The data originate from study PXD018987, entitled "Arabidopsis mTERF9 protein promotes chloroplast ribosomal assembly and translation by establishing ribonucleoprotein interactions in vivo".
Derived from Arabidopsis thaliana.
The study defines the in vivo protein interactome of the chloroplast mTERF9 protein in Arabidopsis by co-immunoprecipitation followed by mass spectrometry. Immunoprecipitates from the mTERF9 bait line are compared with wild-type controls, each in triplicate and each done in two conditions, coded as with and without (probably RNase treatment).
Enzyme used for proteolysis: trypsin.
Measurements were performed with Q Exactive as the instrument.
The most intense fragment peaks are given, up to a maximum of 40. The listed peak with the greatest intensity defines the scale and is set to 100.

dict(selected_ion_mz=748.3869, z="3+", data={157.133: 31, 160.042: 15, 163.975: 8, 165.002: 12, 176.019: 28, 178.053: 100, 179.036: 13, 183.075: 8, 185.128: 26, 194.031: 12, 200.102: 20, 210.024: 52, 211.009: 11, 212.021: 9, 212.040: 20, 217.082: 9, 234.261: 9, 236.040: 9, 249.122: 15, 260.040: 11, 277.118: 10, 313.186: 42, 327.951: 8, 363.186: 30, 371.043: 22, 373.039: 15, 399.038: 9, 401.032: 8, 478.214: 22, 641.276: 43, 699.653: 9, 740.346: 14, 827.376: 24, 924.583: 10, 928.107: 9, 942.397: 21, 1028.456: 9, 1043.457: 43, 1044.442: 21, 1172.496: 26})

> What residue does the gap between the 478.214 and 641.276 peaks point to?
They sit 163.062 apart, and that matches tyrosine (Y) (residue mass 163.063).

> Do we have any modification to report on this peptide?
The answer is no.

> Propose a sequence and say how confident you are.
  IAQLKKELFETDSVYDSEK	99%

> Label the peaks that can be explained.
a2: 157.133
b2: 185.128
AQ internal: 200.102
TD internal: 217.082
FE-CO internal: 249.122
FE internal: 277.118
b3: 313.186
y3: 363.186
y4: 478.214
y5: 641.276
y6: 740.346
y7: 827.376
b8: 924.583
y8: 942.397
y9: 1043.457
y10: 1172.496

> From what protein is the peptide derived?
Chaperonin 60 subunit alpha 1, chloroplastic (CPN60A1, P21238), residues 390 to 408; number of other genes with the same peptide: 1.

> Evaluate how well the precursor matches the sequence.
Calculated m/z 748.3862 implies an error of +0.9 ppm.

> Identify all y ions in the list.
y3, y4, y5, y6, y7, y8, y9 and y10.

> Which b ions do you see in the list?
b2, b3 and b8.